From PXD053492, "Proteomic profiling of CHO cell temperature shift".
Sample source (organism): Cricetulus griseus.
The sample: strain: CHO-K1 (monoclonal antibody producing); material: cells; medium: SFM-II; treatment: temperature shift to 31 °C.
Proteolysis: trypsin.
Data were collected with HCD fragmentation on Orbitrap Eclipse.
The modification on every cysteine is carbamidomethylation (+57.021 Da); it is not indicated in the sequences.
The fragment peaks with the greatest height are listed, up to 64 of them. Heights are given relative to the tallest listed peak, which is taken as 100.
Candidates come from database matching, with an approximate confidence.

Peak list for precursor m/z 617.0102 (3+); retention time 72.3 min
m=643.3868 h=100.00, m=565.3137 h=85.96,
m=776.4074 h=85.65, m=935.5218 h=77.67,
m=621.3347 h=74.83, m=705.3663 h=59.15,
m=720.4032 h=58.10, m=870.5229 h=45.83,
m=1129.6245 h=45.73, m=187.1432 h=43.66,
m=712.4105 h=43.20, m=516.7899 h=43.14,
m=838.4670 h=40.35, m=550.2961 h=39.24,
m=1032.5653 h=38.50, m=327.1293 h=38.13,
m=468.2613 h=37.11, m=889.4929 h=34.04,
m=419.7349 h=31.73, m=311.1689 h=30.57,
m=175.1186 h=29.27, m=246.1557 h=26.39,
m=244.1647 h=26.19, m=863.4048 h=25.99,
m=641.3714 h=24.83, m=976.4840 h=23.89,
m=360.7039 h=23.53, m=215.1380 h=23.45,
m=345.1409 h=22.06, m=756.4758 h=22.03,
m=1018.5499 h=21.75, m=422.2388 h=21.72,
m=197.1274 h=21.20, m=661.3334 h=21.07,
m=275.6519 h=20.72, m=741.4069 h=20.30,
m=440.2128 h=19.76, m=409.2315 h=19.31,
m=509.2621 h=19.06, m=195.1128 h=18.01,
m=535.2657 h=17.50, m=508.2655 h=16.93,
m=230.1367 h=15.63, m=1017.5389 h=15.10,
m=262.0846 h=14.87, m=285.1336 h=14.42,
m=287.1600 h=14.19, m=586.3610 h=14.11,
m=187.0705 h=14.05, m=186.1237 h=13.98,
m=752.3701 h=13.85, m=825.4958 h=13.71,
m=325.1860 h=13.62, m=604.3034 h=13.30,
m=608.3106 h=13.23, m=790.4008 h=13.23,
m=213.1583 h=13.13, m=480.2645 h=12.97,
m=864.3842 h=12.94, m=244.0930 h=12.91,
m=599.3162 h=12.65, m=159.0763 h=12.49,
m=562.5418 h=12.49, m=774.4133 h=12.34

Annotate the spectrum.
244.1647 [y(2)], 741.4069 [y(7)], 838.4670 [y(8)], 419.7349 [y(8)^2+], 935.5218 [y(9)], 468.2613 [y(9)^2+], 1032.5653 [y(10)], 516.7899 [y(10)^2+], 1129.6245 [y(11)], 565.3137 [y(11)^2+], 422.2388 [b(5)], 550.2961 [b(6)], 621.3347 [b(7)], 720.4032 [b(8)], 641.3714 [y(13)-18^2+], 604.3034 [b(7)-17], 325.1860 [internal PVQ]

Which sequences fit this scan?
  PAGPVQAVPPPPPVATEPK | 99%

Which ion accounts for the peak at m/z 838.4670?
The peak at m/z 838.4670 is the ion y(8), which here means the last 8 residues (PPVATEPK), charge 1+.

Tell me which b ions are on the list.
b5, b6, b7 and b8.